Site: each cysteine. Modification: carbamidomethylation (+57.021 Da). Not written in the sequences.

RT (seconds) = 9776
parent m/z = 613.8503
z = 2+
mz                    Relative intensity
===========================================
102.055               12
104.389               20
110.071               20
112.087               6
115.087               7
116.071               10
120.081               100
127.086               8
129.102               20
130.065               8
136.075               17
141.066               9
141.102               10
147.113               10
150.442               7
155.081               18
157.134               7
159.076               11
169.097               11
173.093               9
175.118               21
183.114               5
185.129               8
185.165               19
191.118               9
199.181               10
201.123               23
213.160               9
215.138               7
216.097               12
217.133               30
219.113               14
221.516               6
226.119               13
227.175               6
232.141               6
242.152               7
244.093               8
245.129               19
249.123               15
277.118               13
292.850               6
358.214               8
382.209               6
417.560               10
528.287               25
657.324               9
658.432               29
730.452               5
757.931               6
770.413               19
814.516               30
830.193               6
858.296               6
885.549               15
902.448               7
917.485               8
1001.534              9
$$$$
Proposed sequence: VLPFLEPGQAR, probability 0.99
PTMs: none | Mass error: +3.4 ppm | Matched intensity: 30% | Bond coverage: 6 of 10 | Source protein: Homoserine kinase (thrB, A0ABR4RD62) | Order taken from the database: V1-L2, P7-A10
Peak labels:
imm(F)	120.08
y5	528.29
y1	175.12
y7	770.41
a2	185.17
imm(E)	102.06
b2	213.16
y6	657.32
int. LPF	358.21
y8	917.49
imm(R-NH3)	112.09

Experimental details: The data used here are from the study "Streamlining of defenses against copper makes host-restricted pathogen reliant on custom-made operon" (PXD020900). The sample was sourced from Bordetella bronchiseptica. Sample conditions: material: cells; medium: Stainer-Scholte medium. Digested with trypsin. Recorded on Q Exactive.